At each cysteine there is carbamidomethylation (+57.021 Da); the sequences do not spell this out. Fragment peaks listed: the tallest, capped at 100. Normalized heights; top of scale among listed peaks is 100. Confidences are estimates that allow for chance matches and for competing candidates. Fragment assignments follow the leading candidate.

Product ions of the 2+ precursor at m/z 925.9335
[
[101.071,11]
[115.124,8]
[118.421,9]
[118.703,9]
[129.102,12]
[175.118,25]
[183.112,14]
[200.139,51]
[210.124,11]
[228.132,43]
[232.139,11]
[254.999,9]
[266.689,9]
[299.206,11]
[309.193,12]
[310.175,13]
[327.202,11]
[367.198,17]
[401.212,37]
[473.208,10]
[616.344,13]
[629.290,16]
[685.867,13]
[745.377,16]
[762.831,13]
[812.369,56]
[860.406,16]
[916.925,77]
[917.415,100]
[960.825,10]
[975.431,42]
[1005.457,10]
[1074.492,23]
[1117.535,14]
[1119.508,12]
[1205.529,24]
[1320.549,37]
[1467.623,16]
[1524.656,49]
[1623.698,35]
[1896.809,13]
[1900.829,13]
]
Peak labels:
mz,ion
101.071,a1+
175.118,y1+
200.139,a2+
210.124,b2-H2O+
228.132,b2+
299.206,a3+
309.193,b3-H2O+
310.175,b3-NH3+
327.202,b3+
367.198,b4-NH3+
401.212,y3+
616.344,y5+
629.290,b6-NH3+
745.377,y6+
762.831,y13++
812.369,y14++
860.406,y7+
916.925,parent-H2O++
917.415,parent-NH3++
975.431,y8+
1074.492,y9+
1205.529,y10+
1320.549,y11+
1467.623,y12+
1524.656,y13+
Plausible peptides:
- QVVGFDMVDDESKPER (prob. 0.99)
Elemental formula: C78H123N21O29S; Calculated mass: 1849.8516 Da; Share of listed intensity explained: 78%; Bonds covered: 12 of 15; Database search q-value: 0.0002; Observed mass: 1849.852 Da; Order not fixed by the main ion series: Q1-V2, S12-K13, P14-E15

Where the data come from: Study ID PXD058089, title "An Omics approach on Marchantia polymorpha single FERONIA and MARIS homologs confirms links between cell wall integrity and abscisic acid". The sample was taken from Marchantia polymorpha. Peptides were generated by digestion with trypsin. Measured on Q Exactive Plus (HCD).